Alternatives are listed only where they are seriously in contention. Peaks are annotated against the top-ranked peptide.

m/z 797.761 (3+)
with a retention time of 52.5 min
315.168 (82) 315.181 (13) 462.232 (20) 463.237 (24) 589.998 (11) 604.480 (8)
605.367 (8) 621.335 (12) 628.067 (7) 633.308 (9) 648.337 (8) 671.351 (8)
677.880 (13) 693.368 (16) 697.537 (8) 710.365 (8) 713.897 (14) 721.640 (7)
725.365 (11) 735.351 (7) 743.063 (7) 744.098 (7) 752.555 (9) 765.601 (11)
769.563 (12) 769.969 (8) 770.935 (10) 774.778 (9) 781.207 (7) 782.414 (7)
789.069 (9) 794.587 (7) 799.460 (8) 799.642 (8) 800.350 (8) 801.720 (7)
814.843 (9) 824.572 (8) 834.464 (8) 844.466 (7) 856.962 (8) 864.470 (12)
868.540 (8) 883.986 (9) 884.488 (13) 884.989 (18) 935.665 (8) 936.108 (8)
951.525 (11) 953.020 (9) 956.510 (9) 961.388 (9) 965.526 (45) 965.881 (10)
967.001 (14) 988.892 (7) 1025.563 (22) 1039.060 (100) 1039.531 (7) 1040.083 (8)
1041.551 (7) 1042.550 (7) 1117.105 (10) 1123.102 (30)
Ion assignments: 315.168 [y3+]; 462.232 [y4+]; 621.335 [b11++]; 677.880 [b12++]; 834.464 [b15++]; 883.986 [b16++]; 884.488 [b16++ iso1]; 884.989 [b16++ iso2]; 956.510 [b17-H2O++]; 965.526 [b17++]; 1039.060 [b18++]; 1123.102 [b20++]
Possible peptides: {"KTDTWPKDVGILALEVYFPAQ": 0.90}
Mods: none; Elemental formula: C113H171N25O32; Monoisotopic mass: 2390.2522 Da; Intensity explained: 42%; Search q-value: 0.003; Protein: Hydroxymethylglutaryl-CoA synthase, mitochondrial (Hmgcs2, P54869); Residues: 46-66; Observed mass: 2390.261 Da; Order taken from the database: K1-I11, A13-E15, P19-A20

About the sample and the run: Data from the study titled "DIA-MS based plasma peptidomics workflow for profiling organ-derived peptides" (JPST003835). The sample was taken from Mus musculus. The sample: material: liver; extract: endogenous peptide extract. These are peptides measured without any protease digest. Data acquired on timsTOF HT.